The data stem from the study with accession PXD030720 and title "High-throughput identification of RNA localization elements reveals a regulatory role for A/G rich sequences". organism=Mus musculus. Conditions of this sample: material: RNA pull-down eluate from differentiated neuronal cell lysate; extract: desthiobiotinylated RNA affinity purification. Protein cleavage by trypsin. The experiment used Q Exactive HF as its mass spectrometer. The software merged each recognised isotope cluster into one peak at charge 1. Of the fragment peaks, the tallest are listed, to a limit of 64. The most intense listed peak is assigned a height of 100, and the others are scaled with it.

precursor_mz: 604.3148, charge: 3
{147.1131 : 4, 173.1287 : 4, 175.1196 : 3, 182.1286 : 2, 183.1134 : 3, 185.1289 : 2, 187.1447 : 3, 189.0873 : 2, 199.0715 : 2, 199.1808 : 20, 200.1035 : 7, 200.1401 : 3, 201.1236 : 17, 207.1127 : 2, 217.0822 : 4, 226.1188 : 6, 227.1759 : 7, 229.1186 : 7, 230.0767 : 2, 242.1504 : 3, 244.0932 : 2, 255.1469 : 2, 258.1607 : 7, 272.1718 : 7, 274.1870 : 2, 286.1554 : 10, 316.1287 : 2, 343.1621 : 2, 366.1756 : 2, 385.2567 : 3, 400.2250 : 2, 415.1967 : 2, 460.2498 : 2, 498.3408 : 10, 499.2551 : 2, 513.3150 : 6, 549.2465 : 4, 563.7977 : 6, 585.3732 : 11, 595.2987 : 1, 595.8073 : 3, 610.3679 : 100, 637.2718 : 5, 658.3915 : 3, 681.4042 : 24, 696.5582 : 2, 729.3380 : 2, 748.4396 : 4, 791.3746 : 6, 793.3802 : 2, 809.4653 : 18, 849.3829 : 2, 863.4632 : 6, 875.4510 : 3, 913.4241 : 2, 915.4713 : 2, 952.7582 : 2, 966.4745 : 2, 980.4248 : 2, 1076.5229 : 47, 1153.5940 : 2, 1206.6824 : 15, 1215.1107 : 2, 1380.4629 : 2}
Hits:
1. LISENTEGSAQAPQLPR (0.99)
Molecular formula: C76H127N23O28
Calculated mass: 1809.9221 Da
Explained intensity: 55%
Protein: Mitogen-activated protein kinase kinase kinase kinase 5 (Map4k5, Q8BPM2)
Taxon: Mus musculus
Order not shown by the fragments: S3-T6, E7-A10
Interpreted peaks:
173.1287 int. IS-CO
175.1196 y1
183.1134 int. IS-H2O
189.0873 int. SE-CO
199.0715 int. SE-H2O
199.1808 a2
200.1035 int. AQ
201.1236 int. IS
217.0822 int. SE
226.1188 int. PQ
227.1759 b2
242.1504 int. QL
244.0932 int. EN
255.1469 y2-NH3
272.1718 y2
385.2567 y3
513.3150 y4
610.3679 y5
681.4042 y6
809.4653 y7
913.4241 b9-H2O
1153.5940 y11